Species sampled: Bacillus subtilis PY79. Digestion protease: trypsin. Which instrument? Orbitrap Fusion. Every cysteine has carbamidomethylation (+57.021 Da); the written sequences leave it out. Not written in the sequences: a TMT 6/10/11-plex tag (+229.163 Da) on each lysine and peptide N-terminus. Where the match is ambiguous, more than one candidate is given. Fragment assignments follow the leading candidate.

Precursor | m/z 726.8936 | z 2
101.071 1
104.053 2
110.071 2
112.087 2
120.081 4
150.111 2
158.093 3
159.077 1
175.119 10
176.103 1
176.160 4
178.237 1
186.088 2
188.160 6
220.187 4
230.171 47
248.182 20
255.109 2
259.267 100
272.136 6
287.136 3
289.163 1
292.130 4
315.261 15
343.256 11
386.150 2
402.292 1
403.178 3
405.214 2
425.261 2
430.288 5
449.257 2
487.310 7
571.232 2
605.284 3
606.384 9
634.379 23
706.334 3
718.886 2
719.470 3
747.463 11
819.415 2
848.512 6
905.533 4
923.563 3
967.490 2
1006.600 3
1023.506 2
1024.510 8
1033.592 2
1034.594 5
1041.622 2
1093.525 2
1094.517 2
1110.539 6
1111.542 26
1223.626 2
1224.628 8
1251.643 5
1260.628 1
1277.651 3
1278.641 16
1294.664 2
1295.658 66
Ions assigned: {"101.071": "Q immonium", "104.053": "M immonium", "112.087": "R-17 immonium", "120.081": "F immonium", "158.093": "y1-17", "175.119": "y1", "230.171": "whole tag", "272.136": "y2-17", "287.136": "int TGQ", "289.163": "y2", "292.130": "int SGF", "315.261": "a1", "343.256": "b1", "402.292": "a2", "403.178": "y3-17", "405.214": "int SGFI", "430.288": "b2", "487.310": "b3", "605.284": "y5", "606.384": "a4", "634.379": "b4", "706.334": "y6", "719.470": "a5", "747.463": "b5", "819.415": "y7", "848.512": "b6", "905.533": "b7", "1023.506": "y9", "1033.592": "b8", "1110.539": "y10"}
Leading candidate: ISGFITGQMNR 99%
Monoisotopic mass: 1451.7758 Da | Precursor mass error: -2.2 ppm | Share of listed intensity explained: 39% | Bond coverage: 10 of 10 | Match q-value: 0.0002 | Organism: Bacillus subtilis | Order not fixed by the main ion series: none